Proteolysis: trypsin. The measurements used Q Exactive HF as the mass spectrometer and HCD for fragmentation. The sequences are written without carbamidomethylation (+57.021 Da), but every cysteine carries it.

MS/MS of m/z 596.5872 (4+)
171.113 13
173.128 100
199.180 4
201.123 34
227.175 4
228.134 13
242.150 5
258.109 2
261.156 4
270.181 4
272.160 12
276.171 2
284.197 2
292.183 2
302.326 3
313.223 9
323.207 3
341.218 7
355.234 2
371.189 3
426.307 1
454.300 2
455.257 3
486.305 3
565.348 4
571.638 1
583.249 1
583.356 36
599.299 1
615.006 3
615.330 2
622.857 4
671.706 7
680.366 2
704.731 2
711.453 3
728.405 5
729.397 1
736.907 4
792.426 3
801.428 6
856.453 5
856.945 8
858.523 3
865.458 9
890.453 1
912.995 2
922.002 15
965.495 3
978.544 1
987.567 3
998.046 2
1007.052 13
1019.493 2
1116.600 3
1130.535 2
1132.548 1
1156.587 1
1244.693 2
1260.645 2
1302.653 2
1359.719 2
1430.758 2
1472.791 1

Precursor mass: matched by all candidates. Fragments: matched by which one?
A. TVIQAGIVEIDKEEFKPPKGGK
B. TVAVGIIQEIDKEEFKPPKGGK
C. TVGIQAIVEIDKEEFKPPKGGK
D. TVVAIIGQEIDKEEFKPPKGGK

Select B (TVAVGIIQEIDKEEFKPPKGGK). Count the b and y ions that match: 18 for A, 26 for B, 20 for C and 21 for D.

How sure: secure
Annotated peaks: internal-VA = 171.113, a2 = 173.128, internal-II-CO = 199.180, b2 = 201.123, internal-II = 227.175, internal-AVG = 228.134, internal-IQ = 242.150, internal-QE = 258.109, y3 = 261.156, internal-VAV = 270.181, b3 = 272.160, internal-FK = 276.171, internal-GII = 284.197, y6^2 = 292.183, internal-KPP = 323.207, internal-AVGI = 341.218, internal-IIQ = 355.234, y5 = 486.305, y6 = 583.356, y16^3 = 615.006, y11^2 = 622.857, y18^3 = 671.706, y12^2 = 680.366, y19^3 = 704.731, y7 = 711.453, y20^3 = 728.405, y13^2 = 736.907, y14-H2O^2 = 792.426, y14^2 = 801.428, y15-H2O^2 = 856.453, y15-NH3^2 = 856.945, y8 = 858.523, y15^2 = 865.458, y16-H2O^2 = 912.995, y16^2 = 922.002, y17^2 = 978.544, y9 = 987.567, b18^2 = 998.046, y18^2 = 1007.052, y10 = 1116.600, y11 = 1244.693, y12 = 1359.719, y13 = 1472.791